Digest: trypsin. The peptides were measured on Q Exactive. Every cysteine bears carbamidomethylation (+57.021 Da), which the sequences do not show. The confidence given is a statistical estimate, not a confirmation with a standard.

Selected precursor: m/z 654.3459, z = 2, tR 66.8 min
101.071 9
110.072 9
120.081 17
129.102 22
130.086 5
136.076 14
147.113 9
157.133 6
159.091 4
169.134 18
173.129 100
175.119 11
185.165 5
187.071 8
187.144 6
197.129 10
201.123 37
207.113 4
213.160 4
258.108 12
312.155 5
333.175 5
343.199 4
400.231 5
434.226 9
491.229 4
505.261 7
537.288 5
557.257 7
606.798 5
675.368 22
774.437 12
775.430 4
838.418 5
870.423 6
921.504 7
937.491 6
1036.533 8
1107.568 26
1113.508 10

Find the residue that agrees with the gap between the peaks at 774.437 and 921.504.
Gap 147.067: phenylalanine (F), residue mass 147.068.

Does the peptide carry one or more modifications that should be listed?
Yes. The peptide carries the following: deamidation on N4.

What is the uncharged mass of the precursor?
Evaluating 2 × (m/z − 1.00728) gives 1306.677 Da.

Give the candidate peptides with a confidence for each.
TVAN[Deamidated]FVGLATGEK [confident, 99%]

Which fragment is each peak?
{"120.081": "F immonium", "129.102": "y1-H2O", "130.086": "y1-NH3", "147.113": "y1", "173.129": "a2", "187.071": "internal AN[Deamidated]", "201.123": "b2", "333.175": "y3", "343.199": "internal GLAT", "434.226": "y4", "505.261": "y5", "675.368": "y7", "774.437": "y8", "921.504": "y9", "1036.533": "y10", "1107.568": "y11"}

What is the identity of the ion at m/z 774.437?
The peak at m/z 774.437 belongs to y8, i.e. the last 8 residues (VGLATGEK), charge 1+.

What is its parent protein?
Peptidyl-prolyl cis-trans isomerase (MXAN_1176, Q1DD37), residues 96 to 108.